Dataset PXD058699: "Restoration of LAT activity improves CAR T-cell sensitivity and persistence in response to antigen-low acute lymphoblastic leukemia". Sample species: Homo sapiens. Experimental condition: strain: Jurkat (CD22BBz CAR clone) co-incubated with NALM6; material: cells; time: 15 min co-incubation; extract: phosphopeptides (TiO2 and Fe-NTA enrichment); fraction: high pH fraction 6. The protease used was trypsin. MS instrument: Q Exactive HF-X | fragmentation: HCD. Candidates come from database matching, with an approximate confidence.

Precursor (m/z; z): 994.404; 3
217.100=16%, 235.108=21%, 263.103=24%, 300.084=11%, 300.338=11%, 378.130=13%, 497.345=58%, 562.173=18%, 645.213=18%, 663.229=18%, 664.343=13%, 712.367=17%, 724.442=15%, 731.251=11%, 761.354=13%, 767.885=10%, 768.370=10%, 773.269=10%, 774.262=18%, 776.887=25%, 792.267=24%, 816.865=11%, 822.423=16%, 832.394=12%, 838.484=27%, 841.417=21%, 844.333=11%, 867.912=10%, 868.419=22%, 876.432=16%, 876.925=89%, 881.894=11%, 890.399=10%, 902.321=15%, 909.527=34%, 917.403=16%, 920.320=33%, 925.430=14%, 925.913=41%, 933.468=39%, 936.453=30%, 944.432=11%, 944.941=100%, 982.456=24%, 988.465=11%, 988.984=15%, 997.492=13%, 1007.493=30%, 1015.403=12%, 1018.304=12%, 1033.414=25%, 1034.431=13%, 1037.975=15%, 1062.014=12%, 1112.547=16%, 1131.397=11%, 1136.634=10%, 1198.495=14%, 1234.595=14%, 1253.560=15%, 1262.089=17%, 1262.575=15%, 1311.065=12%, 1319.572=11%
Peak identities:
235.108,a2
263.103,b2
378.130,b3
497.345,y4
562.173,b5-H3PO4
663.229,b6-H3PO4
664.343,y5
712.367,y14-H3PO4++
724.442,y7-H3PO4
761.354,y14++
776.887,y15-H3PO4++
792.267,b7-H3PO4
816.865,y15-H2O++
822.423,y7
838.484,y8-H3PO4
841.417,y16-H3PO4++
876.925,y17-H3PO4++
890.399,y16++
909.527,y9-H3PO4
917.403,y17-NH3++
920.320,b8-H3PO4
925.913,y17++
933.468,y18-H3PO4++
936.453,y8
982.456,y18++
997.492,y19-H3PO4++
1007.493,y9
1018.304,b8
1033.414,b9-H3PO4
1037.975,y19-NH3++
1062.014,y20-H3PO4++
1112.547,y21-H3PO4++
1131.397,b9
1136.634,y11-H3PO4
1253.560,y23-H3PO4++
1311.065,y24-H3PO4++
Peptide candidates: {"FDDS[Phospho]DTEQIAEEGDDNLANSAS[Phospho]PSK[Label:2H(4)]R[Label:13C(6)]": "80%", "FDDSDT[Phospho]EQIAEEGDDNLANSAS[Phospho]PSK[Label:2H(4)]R[Label:13C(6)]": "15%"}
Same sequence; the site is what is uncertain.
Source protein: 1-phosphatidylinositol 3-phosphate 5-kinase (PIKFYVE, Q9Y2I7)
Species: Homo sapiens